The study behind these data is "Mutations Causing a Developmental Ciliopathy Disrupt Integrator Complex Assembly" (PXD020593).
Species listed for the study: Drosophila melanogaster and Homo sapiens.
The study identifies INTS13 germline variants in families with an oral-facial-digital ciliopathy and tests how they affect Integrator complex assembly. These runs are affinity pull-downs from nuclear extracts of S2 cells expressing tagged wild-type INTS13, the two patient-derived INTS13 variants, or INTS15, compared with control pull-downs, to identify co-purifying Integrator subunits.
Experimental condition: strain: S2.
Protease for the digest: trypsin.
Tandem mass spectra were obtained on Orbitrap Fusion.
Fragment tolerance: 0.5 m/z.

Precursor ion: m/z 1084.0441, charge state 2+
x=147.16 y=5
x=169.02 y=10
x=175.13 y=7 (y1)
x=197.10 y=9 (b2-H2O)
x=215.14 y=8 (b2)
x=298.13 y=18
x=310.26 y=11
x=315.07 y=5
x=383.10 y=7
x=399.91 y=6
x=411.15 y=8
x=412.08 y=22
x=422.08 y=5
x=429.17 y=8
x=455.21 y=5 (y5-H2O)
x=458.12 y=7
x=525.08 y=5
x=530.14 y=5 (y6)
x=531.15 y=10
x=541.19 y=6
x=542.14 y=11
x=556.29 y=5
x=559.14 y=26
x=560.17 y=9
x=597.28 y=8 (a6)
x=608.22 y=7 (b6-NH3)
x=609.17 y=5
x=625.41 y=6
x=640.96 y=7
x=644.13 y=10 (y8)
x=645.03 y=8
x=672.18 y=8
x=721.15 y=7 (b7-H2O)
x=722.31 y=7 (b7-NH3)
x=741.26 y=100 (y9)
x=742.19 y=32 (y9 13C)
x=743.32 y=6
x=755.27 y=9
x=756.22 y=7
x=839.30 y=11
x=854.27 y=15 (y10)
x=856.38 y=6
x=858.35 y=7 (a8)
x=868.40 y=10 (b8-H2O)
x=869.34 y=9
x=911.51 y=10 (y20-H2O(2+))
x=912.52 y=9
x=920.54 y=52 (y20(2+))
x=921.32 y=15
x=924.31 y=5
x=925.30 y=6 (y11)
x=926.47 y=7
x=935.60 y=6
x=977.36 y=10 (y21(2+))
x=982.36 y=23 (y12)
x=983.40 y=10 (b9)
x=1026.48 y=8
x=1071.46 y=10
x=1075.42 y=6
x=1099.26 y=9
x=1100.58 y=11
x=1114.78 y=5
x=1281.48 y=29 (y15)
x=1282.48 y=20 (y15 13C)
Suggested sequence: LTLPAENFPSDGALPGGGGSGPR - confident
Chemical formula: C94H147N27O32
Monoisotopic mass: 2166.0705 Da
Precursor mass error: +1.4 ppm
Bond coverage: 11 of 22
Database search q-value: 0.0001
Protein's organism: Drosophila melanogaster
Precursor neutral mass: 2166.074 Da